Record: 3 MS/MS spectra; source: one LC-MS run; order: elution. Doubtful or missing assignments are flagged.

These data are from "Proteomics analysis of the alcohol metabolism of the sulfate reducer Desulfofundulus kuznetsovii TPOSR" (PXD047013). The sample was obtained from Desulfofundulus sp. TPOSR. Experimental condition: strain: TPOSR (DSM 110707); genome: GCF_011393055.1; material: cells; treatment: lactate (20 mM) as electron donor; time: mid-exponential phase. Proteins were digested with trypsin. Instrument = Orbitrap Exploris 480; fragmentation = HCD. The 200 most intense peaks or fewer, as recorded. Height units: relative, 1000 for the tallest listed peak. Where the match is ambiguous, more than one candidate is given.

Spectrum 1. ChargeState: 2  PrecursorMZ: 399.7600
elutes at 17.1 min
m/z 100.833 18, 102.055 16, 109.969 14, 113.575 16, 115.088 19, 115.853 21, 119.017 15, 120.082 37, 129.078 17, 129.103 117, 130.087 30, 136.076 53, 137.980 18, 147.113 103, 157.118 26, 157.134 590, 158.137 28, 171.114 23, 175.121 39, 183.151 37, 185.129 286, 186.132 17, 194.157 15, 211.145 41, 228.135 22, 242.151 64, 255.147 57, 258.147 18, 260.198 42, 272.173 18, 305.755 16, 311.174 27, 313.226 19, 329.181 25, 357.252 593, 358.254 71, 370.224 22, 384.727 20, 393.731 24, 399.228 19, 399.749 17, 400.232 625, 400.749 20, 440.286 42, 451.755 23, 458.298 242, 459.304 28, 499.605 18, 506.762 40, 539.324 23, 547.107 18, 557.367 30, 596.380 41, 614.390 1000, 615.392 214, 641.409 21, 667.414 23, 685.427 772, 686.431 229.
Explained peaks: y(1) +K 147.113; y(2) +L 260.198; y(3) +P 357.252; y(4) +T 458.298; y(5) +V 557.367; y(6) +G 614.390; y(7) +A 685.427; b(2) +LA 185.129; b(3) +G 242.151; b(6) +VTP 539.324; y(1)-H2O 129.103; y(1)-NH3 130.087; y(4)-H2O 440.286; y(6)-H2O 596.380; y(7)-H2O 667.414; a(2) 157.134; internal PL-CO 183.151; internal PL 211.145; internal AGV 228.135; internal GVT 258.147; internal AGVT 329.181; a(2) 13C 158.137; b(2) 13C 186.132; y(3) 13C 358.254; y(4) 13C 459.304; y(6) 13C 615.392; y(7) 13C 686.431
Call: LAGVTPLK, 99%
Chemical formula: C37H67N9O10 | Explained intensity: 78%

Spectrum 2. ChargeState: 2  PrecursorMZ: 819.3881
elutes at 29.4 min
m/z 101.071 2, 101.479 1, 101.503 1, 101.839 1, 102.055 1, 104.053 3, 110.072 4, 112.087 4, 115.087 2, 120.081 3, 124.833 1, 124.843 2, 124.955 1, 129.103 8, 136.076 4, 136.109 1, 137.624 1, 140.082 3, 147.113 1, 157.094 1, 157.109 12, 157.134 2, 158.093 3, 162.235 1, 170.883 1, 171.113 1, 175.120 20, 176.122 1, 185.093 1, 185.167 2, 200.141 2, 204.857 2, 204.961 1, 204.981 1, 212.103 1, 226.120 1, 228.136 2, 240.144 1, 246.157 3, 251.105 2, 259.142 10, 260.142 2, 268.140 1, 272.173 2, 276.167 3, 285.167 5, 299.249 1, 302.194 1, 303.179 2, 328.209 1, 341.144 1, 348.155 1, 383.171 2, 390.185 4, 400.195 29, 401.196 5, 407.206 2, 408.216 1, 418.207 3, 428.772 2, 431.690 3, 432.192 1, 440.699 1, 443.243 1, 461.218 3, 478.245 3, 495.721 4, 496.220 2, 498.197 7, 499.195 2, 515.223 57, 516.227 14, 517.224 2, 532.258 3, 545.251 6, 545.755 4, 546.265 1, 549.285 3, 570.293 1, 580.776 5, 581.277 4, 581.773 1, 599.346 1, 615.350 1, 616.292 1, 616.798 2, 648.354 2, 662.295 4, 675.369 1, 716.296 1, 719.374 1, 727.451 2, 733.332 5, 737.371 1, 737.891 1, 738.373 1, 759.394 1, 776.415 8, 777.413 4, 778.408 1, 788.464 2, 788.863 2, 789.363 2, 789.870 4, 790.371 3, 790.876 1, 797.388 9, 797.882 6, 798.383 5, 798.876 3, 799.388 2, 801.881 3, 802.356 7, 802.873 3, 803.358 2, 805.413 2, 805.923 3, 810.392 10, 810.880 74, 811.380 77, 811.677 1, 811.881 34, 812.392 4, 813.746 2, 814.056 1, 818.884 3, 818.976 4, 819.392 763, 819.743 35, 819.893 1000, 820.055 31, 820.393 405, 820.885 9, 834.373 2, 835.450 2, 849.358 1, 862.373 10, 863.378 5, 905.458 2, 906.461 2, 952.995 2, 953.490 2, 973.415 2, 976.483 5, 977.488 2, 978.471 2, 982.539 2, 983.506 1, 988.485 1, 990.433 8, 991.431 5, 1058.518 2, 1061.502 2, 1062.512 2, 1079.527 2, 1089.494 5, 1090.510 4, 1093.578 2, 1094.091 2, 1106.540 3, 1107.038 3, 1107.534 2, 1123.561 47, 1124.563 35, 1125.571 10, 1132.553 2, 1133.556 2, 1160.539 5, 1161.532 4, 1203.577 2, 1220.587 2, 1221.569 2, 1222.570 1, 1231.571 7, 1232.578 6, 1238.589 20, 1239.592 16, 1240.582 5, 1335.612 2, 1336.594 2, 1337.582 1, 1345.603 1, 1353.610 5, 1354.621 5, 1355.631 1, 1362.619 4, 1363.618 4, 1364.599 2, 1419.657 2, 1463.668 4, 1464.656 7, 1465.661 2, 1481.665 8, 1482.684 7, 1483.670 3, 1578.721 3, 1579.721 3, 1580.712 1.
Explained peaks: y(1) +K 147.113; y(8) 905.458; y(9) +A 976.483; y(10) +F 1123.561; y(11) +D 1238.589; y(12) +D 1353.610; y(13) +Q 1481.665; b(2) +RQ 285.167; b(3) +D 400.195; b(4) +D 515.223; b(5) +F 662.295; b(6) +A 733.332; b(7) +E 862.373; b(7)++ 431.690; b(8) +Q 990.433; b(8)++ 495.721; b(9) +V 1089.494; b(9)++ 545.251; b(10) +A 1160.539; b(10)++ 580.776; b(11) +A 1231.571; b(11)++ 616.292; b(12) +M 1362.619; y(1)-H2O 129.103; y(10)-NH3 1106.540; y(11)-H2O 1220.587; y(11)-NH3 1221.569; y(12)-H2O 1335.612; y(12)-NH3 1336.594; y(13)-H2O 1463.668; y(13)-NH3 1464.656; b(2)-NH3 268.140; b(3)-NH3 383.171; b(4)-NH3 498.197; b(6)-NH3 716.296; b(8)-NH3 973.415; b(12)-NH3 1345.603; a(7) 834.373; a(9) 1061.502; a(11) 1203.577; precursor-H2O++ 810.392; precursor-NH3++ 810.880; precursor++ 819.392; internal VA 171.113; internal QV-CO 200.141; internal QV 228.136; internal FAE 348.155; imm. Q 101.071; imm. E 102.055; imm. M 104.053; imm. R-NH3 112.087; imm. F 120.081; b(3) 13C 401.196; b(7)++ 13C 432.192; b(8)++ 13C 496.220; b(4) 13C 516.227; b(9)++ 13C 545.755; b(10)++ 13C 581.277; b(11)++ 13C 616.798; precursor-NH3++ 13C 811.380; precursor-NH3++ 13C2 811.881; precursor++ 13C 819.893; precursor++ 13C2 820.393; b(7) 13C 863.378; y(8) 13C 906.461; y(9) 13C 977.488; b(8) 13C 991.431; a(9) 13C 1062.512; y(10)-NH3 13C 1107.534; y(10) 13C 1124.563; y(10) 13C2 1125.571; b(10) 13C 1161.532; y(11)-NH3 13C 1222.570; b(11) 13C 1232.578; y(11) 13C 1239.592; y(12) 13C 1354.621; y(12) 13C2 1355.631; b(12) 13C 1363.618; y(13)-NH3 13C 1465.661
Call: RQDDFAEQVAAMT[Formyl]K, 90%
Chemical formula: C68H108N20O25S | Explained intensity: 88%

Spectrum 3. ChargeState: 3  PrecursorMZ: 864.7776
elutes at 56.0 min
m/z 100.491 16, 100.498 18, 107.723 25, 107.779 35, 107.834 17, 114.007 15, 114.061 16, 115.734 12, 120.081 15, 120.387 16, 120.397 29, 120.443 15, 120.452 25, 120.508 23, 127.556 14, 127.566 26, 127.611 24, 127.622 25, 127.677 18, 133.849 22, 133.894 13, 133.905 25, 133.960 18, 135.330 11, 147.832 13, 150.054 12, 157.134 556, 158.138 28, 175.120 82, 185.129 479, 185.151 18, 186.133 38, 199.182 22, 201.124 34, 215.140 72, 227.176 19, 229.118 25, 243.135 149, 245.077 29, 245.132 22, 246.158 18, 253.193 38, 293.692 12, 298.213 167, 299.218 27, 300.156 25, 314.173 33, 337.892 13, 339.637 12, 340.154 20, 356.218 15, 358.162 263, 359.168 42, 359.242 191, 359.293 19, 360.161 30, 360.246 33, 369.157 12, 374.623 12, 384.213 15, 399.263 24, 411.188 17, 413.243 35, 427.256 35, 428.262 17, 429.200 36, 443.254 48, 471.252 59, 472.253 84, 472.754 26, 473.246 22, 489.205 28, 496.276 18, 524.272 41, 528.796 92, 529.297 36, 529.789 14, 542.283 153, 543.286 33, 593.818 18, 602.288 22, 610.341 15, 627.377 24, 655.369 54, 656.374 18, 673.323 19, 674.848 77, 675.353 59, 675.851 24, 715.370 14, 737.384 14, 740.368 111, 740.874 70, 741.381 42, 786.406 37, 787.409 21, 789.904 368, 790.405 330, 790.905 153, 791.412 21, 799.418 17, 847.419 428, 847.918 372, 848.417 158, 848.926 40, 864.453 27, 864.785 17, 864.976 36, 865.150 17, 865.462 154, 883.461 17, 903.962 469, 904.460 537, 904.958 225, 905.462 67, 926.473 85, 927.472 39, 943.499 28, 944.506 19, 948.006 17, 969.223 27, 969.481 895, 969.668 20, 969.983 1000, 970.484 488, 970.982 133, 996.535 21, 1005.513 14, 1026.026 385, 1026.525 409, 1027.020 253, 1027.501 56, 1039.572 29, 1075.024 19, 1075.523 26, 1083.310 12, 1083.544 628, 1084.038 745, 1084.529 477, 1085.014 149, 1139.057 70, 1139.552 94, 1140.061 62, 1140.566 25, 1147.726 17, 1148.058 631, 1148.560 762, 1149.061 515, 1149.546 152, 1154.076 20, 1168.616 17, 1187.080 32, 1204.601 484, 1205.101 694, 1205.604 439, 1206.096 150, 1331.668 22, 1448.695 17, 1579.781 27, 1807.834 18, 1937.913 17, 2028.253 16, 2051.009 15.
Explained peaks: y(8) 943.499; y(8)++ 472.253; y(9)++ +I 528.796; y(11)++ +YE 674.848; y(12)++ +M 740.368; y(13)++ +V 789.904; y(14)++ +D 847.419; y(15)++ +L 903.962; y(16) +M 1937.913; y(16)++ 969.481; y(17) +I 2051.009; y(17)++ 1026.026; y(18)++ +D 1083.544; y(19)++ +E 1148.058; y(20)++ +L 1204.601; b(2) +AI 185.129; b(3) +L 298.213; b(4) +E 427.256; b(5) +D 542.283; b(6) +I 655.369; b(7) +M 786.406; y(2)-NH3 201.124; y(8)-NH3 926.473; y(9)-NH3 1039.572; y(10)-NH3 1168.616; y(11)-NH3 1331.668; y(18)-NH3++ 1075.024; y(19)-H2O++ 1139.057; b(5)-H2O 524.272; b(9)-H2O 996.535; a(2) 157.134; a(4) 399.263; a(6) 627.377; internal IL-CO 199.182; internal LE-CO 215.140; internal IL 227.176; internal DI 229.118; internal LE 243.135; internal ED 245.077; internal IM 245.132; internal DIA 300.156; internal LED-H2O 340.154; internal LED 358.162; internal DIM 360.161; internal EDIA 429.200; internal ILED 471.252; internal DIML 473.246; internal EDIM 489.205; a(2) 13C 158.138; b(2) 13C 186.133; b(3) 13C 299.218; internal LED 13C 359.168; b(4) 13C 428.262; y(8)++ 13C 472.754; y(9)++ 13C 529.297; b(5) 13C 543.286; b(6) 13C 656.374; y(11)++ 13C 675.353; y(11)++ 13C2 675.851; y(12)++ 13C 740.874; y(12)++ 13C2 741.381; b(7) 13C 787.409; y(13)++ 13C 790.405; y(13)++ 13C2 790.905; y(13)++ 13C3 791.412; y(14)++ 13C 847.918; y(14)++ 13C2 848.417; y(14)++ 13C3 848.926; y(15)++ 13C 904.460; y(15)++ 13C2 904.958; y(15)++ 13C3 905.462; y(8)-NH3 13C 927.472; y(8) 13C 944.506; y(16)++ 13C 969.983; y(16)++ 13C2 970.484; y(16)++ 13C3 970.982; y(17)++ 13C 1026.525; y(17)++ 13C2 1027.020; y(18)-NH3++ 13C 1075.523; y(18)++ 13C 1084.038; y(19)-H2O++ 13C 1139.552; y(19)-H2O++ 13C2 1140.061; y(19)-H2O++ 13C3 1140.566; y(19)++ 13C 1148.560; y(19)++ 13C2 1149.061; y(20)++ 13C 1205.101; y(20)++ 13C2 1205.604; y(20)++ 13C3 1206.096
Call: AILEDIMLDVMYEIPS[Formyl]REDIAK, 80%